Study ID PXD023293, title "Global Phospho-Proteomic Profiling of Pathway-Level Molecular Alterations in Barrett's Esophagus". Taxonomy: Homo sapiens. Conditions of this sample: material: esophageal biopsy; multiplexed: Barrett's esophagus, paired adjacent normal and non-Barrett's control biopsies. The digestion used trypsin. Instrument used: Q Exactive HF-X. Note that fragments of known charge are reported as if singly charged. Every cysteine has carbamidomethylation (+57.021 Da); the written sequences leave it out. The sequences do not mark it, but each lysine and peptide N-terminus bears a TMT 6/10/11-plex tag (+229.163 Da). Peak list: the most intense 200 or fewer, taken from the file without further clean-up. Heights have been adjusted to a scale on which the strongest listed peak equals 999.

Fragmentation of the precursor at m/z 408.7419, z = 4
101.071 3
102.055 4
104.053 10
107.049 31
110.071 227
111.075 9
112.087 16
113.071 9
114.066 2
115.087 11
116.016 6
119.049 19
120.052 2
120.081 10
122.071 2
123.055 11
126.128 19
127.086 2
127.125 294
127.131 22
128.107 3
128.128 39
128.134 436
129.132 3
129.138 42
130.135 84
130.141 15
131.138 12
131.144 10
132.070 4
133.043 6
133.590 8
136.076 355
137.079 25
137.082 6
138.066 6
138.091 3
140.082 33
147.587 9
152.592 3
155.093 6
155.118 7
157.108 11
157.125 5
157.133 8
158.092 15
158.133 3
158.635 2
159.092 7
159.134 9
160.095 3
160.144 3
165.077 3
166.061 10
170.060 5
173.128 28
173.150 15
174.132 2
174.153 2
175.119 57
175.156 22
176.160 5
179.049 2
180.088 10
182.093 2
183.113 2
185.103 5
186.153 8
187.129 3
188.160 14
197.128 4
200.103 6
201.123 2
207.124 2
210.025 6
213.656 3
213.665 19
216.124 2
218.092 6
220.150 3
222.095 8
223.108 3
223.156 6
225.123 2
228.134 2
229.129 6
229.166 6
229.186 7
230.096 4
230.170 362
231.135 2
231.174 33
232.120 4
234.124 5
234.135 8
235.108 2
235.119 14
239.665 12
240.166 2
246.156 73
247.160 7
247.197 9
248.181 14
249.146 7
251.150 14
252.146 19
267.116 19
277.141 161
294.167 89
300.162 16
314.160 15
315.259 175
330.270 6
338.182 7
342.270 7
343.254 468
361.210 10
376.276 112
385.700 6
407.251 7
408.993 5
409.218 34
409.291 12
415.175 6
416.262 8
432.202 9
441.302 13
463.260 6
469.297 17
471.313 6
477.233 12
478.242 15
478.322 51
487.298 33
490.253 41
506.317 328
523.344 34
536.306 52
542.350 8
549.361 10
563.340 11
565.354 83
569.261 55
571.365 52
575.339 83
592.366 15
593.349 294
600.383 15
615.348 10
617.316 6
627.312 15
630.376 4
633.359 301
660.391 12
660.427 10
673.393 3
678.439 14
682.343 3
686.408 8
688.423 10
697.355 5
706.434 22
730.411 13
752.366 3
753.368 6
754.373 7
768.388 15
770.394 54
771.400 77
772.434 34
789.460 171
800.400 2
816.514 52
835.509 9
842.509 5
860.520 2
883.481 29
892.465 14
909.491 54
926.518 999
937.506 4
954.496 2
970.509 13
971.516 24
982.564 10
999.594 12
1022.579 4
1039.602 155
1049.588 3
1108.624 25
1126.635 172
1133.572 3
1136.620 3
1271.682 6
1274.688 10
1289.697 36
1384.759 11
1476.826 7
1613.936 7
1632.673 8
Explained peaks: y_1 = 376.276 | y_2 = 536.306 | y_3 = 633.359 | y_4 = 789.460 | y_5 = 926.518 | y_6 = 1039.602 | y_7 = 1126.635 | y_8 = 1289.697 | b_1 = 343.254 | b_2 = 506.317 | b_3 = 593.349 | b_4 = 706.434 | b_6 = 999.594 | y_3-H2O = 615.348 | y_4-NH3 = 772.434 | y_5-NH3 = 909.491 | y_6-NH3 = 1022.579 | y_7-H2O = 1108.624 | y_8-H2O = 1271.682 | b_3-H2O = 575.339 | b_4-H2O = 688.423 | b_6-NH3 = 982.564 | a_1 = 315.259 | a_2 = 478.322 | a_3 = 565.354 | a_4 = 678.439 | internal SI-CO = 173.128 | internal SI-H2O = 183.113 | internal SI = 201.123 | internal IH-CO = 223.156 | internal IH = 251.150 | internal HR = 294.167 | internal SIH = 338.182 | internal IHR = 407.251 | H immonium = 110.071 | R-NH3 immonium = 112.087 | C(cam) immonium = 133.043 | Y immonium = 136.076 | cleaved tag = 230.170 | tag reporter = 126.128 | tag reporter = 127.125 | tag reporter = 127.131 | tag reporter = 128.128 | tag reporter = 128.134 | tag reporter = 129.132 | tag reporter = 129.138 | tag reporter = 130.135 | tag reporter = 130.141 | tag reporter = 131.138 | tag reporter = 131.144 | H immonium iso1 = 111.075 | Y immonium iso1 = 137.079 | internal SI-CO iso1 = 174.132 | cleaved tag iso1 = 231.174
Top candidate: LYSIHRPCK - 99%
Formula: C68[13C]8H124N18[15N]2O17S | Calculated mass: 1630.9383 Da | Precursor mass error: +0.1 ppm | Intensity explained: 76% | Source protein: Microfibrillar-associated protein 2 (MFAP2, P55001) | Protein positions: 107-115 | Species: Homo sapiens | Neutral mass: 1630.938 Da | Order not shown by the fragments: none